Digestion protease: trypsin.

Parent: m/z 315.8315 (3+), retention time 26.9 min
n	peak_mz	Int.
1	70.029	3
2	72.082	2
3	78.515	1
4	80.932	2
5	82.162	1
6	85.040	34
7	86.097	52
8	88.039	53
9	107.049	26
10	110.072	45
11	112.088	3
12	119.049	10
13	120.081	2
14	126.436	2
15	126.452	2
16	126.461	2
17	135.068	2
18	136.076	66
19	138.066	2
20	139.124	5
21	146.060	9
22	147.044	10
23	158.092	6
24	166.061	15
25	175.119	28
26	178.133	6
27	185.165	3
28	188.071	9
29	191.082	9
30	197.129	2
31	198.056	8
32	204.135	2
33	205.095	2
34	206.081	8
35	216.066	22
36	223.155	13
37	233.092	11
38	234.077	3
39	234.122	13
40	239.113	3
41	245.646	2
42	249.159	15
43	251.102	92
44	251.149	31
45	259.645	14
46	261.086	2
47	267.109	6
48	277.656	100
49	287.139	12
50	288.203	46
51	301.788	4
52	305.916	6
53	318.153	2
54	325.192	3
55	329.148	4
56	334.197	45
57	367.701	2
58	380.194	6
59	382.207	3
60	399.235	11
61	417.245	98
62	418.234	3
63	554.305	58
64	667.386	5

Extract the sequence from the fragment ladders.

At charge 3+, a precursor m/z of 315.8315 gives a neutral mass of 944.473 Da.

y ions: C-terminus first, starting mass water plus a proton (19.018):
y1 175.119: +156.101 = R
y2 288.203: +113.084 = L/I
y3 417.245: +129.042 = E
y4 554.305: +137.060 = H
y5 667.386: +113.081 = L/I
Beyond the last y ion, up to the whole peptide (MH+): 278.09 = a gap that could be D + Y, or F + M, or M + M(+15.99)

The steps fix [278.09 Da]LHELR, where a mass stands for residues that they leave open. Read L as L or I.

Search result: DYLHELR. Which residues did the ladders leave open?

DY weighs 278.090, for the gap of 278.09.
Whole peptide: calculated 944.472 Da, measured 944.473.

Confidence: 0.99
Labelled peaks:
175.119 y1
288.203 y2
417.245 y3
554.305 y4
277.656 y4(2+)
667.386 y5
334.197 y5(2+)
158.092 y1-NH3
399.235 y3-H2O
325.192 y5-H2O(2+)
261.086 b2-H2O
88.039 a1
251.102 a2
223.155 internal LH-CO
239.113 internal HE-CO
251.149 internal LH
267.109 internal HE
380.194 internal LHE
86.097 immonium L/I
110.072 immonium H
112.088 immonium R-NH3
136.076 immonium Y